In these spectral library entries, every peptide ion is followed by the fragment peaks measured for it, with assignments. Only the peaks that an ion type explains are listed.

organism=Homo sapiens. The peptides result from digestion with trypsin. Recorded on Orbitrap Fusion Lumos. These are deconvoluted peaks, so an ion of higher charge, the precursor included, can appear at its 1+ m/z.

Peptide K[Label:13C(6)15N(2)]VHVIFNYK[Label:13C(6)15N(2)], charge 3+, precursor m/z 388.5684
-----
110.071(295) (Imm-H)
120.081(309) (Imm-F)
136.076(599) (Imm-Y)
137.116(294) (y1-H2O)
155.127(188) (y1)
318.190(371) (y2)
373.244(305) (b3)
382.561(147) (parent-H2O^3+)
432.234(232) (y3)
472.313(216) (b4)
579.302(1000) (y4)
692.386(414) (y5)
791.453(124) (y6)
-----
How sure: 99%

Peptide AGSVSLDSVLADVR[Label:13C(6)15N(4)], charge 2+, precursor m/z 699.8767
-----
185.127(73) (y1)
198.087(59) (b3-H2O)
201.124(35) (SL internal)
216.098(105) (b3)
284.196(258) (y2)
287.172(76) (a4)
297.156(98) (b4-H2O)
315.167(38) (b4)
384.186(24) (b5-H2O)
399.222(51) (y3)
402.200(31) (b5)
470.261(76) (y4)
497.271(30) (b6-H2O)
583.345(198) (y5)
682.414(65) (y6)
769.445(258) (y7)
884.473(686) (y8)
997.556(412) (y9)
1066.585(40) (y10-H2O)
1084.589(1000) (y10)
-----
How sure: 99%

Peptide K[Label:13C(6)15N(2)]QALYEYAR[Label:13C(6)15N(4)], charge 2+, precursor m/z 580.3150
-----
185.128(336) (y1)
247.165(68) (b2-H2O)
248.148(66) (b2-NH3)
336.213(54) (b3)
548.272(66) (y4)
711.334(230) (y5)
824.418(145) (y6)
895.455(1000) (y7)
1006.493(53) (y8-NH3)
1023.518(660) (y8)
-----
How sure: 99%

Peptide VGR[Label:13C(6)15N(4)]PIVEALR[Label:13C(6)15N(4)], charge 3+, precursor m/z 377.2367
-----
129.102(110) (a2)
185.128(298) (y1)
298.212(89) (y2)
323.207(57) (b3)
480.280(129) (y4-H2O)
498.292(602) (y4)
505.349(464) (a5)
506.812(57) (y9-H2O^2+)
533.344(518) (b5)
597.359(99) (y5)
604.417(154) (a6)
632.411(74) (b6)
807.497(116) (y7)
1030.627(1000) (y9)
-----
How sure: 99%

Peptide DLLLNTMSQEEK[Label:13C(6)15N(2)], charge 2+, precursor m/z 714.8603
-----
155.127(40) (y1)
199.181(133) (LL-CO internal)
201.124(410) (a2)
227.176(102) (LL internal)
228.135(53) (LN internal)
229.119(583) (b2)
341.220(47) (LLN internal)
342.203(457) (b3)
535.754(30) (y9-NH3^2+)
541.273(34) (y4)
628.303(203) (y5)
759.344(205) (y6)
860.392(316) (y7)
956.425(62) (y8-H2O)
957.411(173) (y8-NH3)
974.433(1000) (y8)
1069.508(32) (y9-H2O)
1070.498(172) (y9-NH3)
1087.516(846) (y9)
1145.556(54) (b10)
1183.578(94) (y10-NH3)
1200.599(203) (y10)
-----
How sure: 99%

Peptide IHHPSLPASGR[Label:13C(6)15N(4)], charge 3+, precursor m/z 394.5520
-----
110.071(68) (Imm-H)
141.102(46) (PA-CO internal)
169.097(38) (PA internal)
185.127(78) (y1)
235.119(35) (HP internal)
249.139(370) (y5^2+)
251.150(89) (b2)
275.125(78) (HH internal)
304.141(60) (HPS-H2O internal)
322.151(52) (HPS internal)
329.181(184) (y3)
370.199(82) (b3-H2O)
388.210(420) (b3)
400.218(340) (y4)
459.213(23) (HHPS internal)
497.271(1000) (y5)
554.284(371) (b5-H2O)
572.294(312) (b5)
657.384(38) (a6)
667.369(74) (b6-H2O)
685.379(93) (b6)
697.387(33) (y7)
794.440(105) (y8)
-----
How sure: 99%